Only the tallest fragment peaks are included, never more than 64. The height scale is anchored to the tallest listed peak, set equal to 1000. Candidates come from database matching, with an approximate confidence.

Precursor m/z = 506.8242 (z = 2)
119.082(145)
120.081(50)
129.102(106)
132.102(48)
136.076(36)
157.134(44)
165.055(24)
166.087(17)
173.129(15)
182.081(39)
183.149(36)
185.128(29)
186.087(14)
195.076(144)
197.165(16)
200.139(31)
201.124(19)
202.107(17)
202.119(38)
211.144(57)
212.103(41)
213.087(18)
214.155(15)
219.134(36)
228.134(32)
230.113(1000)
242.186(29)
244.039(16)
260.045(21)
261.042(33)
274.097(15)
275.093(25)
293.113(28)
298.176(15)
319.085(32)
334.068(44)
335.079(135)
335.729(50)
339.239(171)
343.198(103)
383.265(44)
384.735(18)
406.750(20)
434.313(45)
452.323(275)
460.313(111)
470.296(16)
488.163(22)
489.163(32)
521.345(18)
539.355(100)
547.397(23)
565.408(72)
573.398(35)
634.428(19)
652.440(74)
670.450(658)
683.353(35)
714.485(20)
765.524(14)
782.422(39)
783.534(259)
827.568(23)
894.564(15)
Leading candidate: TQIPLKLSL
Probability: 0.99
Chemical formula: C47H85N11O13 | Mass error: +1.0 ppm | Intensity explained: 68% | Bond coverage: 6 of 8 | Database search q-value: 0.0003 | From protein: Cytochrome P450 3A4 (CYP3A4, P08684) | Species: Homo sapiens | Order not shown by the fragments: T1-Q2, K6-L7
Peak labels:
- b2, 230.113
- y6, 670.450
- int IPLK, 452.323
- y7, 783.534
- int PLK, 339.239
- y4, 460.313
- b3, 343.198
- int PLKLS, 539.355
- y6-H2O, 652.440
- int IP, 211.144
- y6^2+, 335.729
- y1, 132.102
- y7-H2O^2+, 383.265
- b2-H2O, 212.103
- a2, 202.119
- y2, 219.134
- int IP-CO, 183.149
- y5, 573.398
- int LK, 242.186
- y2-H2O, 201.124
- b2-NH3, 213.087
- y8-NH3, 894.564
- y7-H2O, 765.524

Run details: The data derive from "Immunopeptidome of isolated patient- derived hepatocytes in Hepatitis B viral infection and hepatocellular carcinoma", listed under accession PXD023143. Organism(s): Homo sapiens. The sample: extract: HLA-I bound peptides (immunoprecipitation). Measurement was carried out with no protease digestion. Acquisition details: instrument Orbitrap Fusion Lumos, fragmentation HCD.